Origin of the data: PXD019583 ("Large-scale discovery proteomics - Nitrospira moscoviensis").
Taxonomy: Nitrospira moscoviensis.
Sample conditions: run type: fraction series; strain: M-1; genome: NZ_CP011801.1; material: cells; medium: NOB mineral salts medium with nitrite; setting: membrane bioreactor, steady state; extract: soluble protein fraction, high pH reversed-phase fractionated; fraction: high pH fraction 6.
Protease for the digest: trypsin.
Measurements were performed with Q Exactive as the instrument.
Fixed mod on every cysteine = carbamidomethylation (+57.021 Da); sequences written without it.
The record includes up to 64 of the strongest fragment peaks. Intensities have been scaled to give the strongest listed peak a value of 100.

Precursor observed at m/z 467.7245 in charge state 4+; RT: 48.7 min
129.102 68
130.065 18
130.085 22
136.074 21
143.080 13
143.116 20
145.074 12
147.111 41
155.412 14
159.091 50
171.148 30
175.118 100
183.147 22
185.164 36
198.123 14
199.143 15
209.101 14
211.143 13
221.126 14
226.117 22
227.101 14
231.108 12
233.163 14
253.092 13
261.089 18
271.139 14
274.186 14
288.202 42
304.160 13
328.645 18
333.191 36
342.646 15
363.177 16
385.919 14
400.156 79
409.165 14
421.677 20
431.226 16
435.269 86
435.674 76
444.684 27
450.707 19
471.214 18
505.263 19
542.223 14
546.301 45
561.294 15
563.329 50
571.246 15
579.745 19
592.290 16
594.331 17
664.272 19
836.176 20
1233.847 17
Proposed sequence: EGPGHSHDAVNGFQFLR (highly likely, 90%)
PTMs: none
Elemental formula: C82H118N26O25
Explained intensity: 42%
Organism: Nitrospira moscoviensis
Order not shown by the fragments: E1-D8, V10-G12
Fragment assignments:
175.118: y1
253.092: HD internal
271.139: VNG internal
288.202: y2
342.646: b7-H2O^2+
400.156: b8-H2O^2+
409.165: b8^2+
435.269: y3
435.674: b9-H2O^2+
444.684: b9^2+
542.223: b11-H2O^2+
546.301: y4-NH3
563.329: y4
571.246: b12-NH3^2+
579.745: b12^2+